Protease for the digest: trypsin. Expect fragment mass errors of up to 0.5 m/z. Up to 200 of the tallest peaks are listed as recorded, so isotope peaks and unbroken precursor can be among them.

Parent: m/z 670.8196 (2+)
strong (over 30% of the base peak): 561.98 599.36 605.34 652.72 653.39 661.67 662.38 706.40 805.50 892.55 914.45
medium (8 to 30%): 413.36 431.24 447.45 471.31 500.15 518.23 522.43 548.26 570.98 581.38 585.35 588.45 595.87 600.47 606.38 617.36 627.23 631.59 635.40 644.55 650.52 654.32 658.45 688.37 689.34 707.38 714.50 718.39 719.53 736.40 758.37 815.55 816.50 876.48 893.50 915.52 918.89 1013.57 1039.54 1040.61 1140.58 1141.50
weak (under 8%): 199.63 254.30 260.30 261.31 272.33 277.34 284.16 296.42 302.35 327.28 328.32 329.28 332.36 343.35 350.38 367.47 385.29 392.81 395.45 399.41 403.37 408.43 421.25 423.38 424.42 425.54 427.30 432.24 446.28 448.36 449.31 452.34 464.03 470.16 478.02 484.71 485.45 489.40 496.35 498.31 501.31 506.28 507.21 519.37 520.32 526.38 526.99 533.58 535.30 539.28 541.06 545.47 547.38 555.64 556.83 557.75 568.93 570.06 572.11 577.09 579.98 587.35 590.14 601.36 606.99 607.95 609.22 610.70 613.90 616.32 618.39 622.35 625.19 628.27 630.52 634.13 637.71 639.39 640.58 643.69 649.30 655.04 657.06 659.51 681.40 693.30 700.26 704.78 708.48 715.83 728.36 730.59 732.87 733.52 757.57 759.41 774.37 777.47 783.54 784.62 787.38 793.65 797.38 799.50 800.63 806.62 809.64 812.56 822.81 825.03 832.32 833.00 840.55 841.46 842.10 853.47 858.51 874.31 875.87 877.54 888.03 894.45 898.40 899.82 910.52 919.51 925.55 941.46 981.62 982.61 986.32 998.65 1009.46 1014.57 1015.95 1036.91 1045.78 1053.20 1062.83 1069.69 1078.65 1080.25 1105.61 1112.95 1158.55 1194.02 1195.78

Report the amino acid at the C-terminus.
K, that is, lysine.

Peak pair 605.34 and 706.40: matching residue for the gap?
The observed gap, 101.06, agrees with the residue mass of threonine (T), 101.05.

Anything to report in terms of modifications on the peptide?
No, there is none to report.

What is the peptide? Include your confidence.
EATFSVTGTDANK, 99%

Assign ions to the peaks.
y2 = 261.31 | b3-H2O = 284.16 | y3 = 332.36 | a4 = 421.25 | b4-H2O = 431.24 | b4-H2O M+1 = 432.24 | b5-H2O = 518.23 | b5-H2O M+1 = 519.37 | y5 = 548.26 | y11-H2O^2+ = 561.98 | y11^2+ = 570.98 | y6-H2O = 587.35 | y6 = 605.34 | b6-H2O = 617.36 | b6-H2O M+1 = 618.39 | b6 = 635.40 | prec-H2O^2+ = 661.67 | y7-H2O = 688.37 | y7 = 706.40 | y7 M+1 = 707.38 | b7-H2O = 718.39 | b7-H2O M+1 = 719.53 | b7 = 736.40 | y8 = 805.50 | y8 M+1 = 806.62 | b9-H2O = 876.48 | b9-H2O M+1 = 877.54 | y9 = 892.55 | y9 M+1 = 893.50 | b10 = 1009.46 | y10 = 1039.54 | y10 M+1 = 1040.61 | y11 = 1140.58 | y11 M+1 = 1141.50

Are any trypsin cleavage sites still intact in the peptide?
Count: 0.